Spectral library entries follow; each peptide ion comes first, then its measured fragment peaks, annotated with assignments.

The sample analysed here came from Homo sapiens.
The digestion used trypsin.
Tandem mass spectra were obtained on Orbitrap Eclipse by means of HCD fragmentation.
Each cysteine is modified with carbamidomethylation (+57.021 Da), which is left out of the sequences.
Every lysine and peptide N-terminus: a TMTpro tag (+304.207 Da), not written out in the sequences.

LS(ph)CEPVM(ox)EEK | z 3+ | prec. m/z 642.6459
169.133	34	PV-CO internal
181.616	5	?
185.092	3	?
196.108	5	?
197.128	13	PV internal
227.102	6	EP internal
230.170	9	?
233.180	3	?
249.090	6	M(ox)E-CO internal
252.677	15	?
259.074	5	M(ox)E-H2O internal
277.085	8	M(ox)E internal
278.674	15	?
305.214	13	whole tag
310.181	24	?
324.179	9	?
343.195	7	?
344.163	13	PVM(ox) internal
360.198	5	?
374.702	4	?
387.719	3	?
388.287	7	?
388.700	19	?
390.303	4	a1
396.724	11	y4-CH4SO++
406.127	4	M(ox)EE internal
410.713	5	?
414.223	13	?
418.298	13	b1
428.723	7	y4++
435.325	5	?
437.226	21	?
439.240	8	?
451.319	54	y1
463.757	3	?
487.320	11	b2-H3PO4
494.785	8	y6-CH4SO++
508.341	5	?
526.784	7	y6++
556.341	9	?
562.352	8	y2-H2O
580.362	35	y2
588.654	4	?
619.355	10	?
647.350	31	b3-H3PO4
682.372	4	?
685.383	8	?
691.394	12	y3-H2O
709.404	34	y3
719.388	6	?
748.397	33	?
765.417	3	?
776.391	100	b4-H3PO4
792.441	34	y4-CH4SO
794.402	6	?
846.375	5	a4
856.438	18	y4
873.443	7	b5-H3PO4
874.368	26	b4
891.508	6	y5-CH4SO
944.517	10	?
955.506	3	y5
972.511	12	b6-H3PO4
988.561	4	y6-CH4SO
How sure: 0.99

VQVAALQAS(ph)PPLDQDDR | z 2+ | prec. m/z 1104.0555
158.092	5	y1-NH3
175.118	37	y1
181.614	80	?
181.620	6	?
230.169	17	?
233.179	9	?
273.119	5	y2-NH3
290.145	48	y2
305.213	28	whole tag
376.287	26	a1
392.246	10	?
404.281	67	b1
405.172	5	y3
423.222	7	PPLD internal
451.319	17	?
504.345	5	a2
515.218	7	y4-H2O
516.204	8	y4-NH3
532.340	66	b2
533.230	50	y4
564.404	7	?
565.407	7	?
603.414	10	a3
631.408	39	b3
657.333	5	?
666.309	6	PPLDQD internal
674.340	10	?
694.448	5	?
702.445	49	b4
773.482	42	b5
781.333	14	?
794.493	6	?
799.350	6	?
858.393	7	y7
886.566	19	b6
895.415	7	?
937.435	12	y8-H2O
938.431	15	?
939.420	7	?
955.369	5	?
955.444	100	y8
997.535	17	?
1006.539	27	?
1014.623	10	b7
1015.543	12	?
1015.625	10	b7 isotope
1024.461	7	y9-H3PO4
1047.050	6	?
1055.563	54	?
1064.569	16	?
1095.500	6	y10-H3PO4
1096.501	9	?
1154.683	13	b9-H3PO4
1155.682	15	b9-H3PO4 isotope
1207.536	6	?
1337.641	9	?
1337.737	5	?
1408.683	10	?
1478.719	4	y14-H3PO4
1479.723	14	?
1578.786	6	?
1706.847	6	?
1949.998	5	?
1955.012	5	?
How sure: 0.99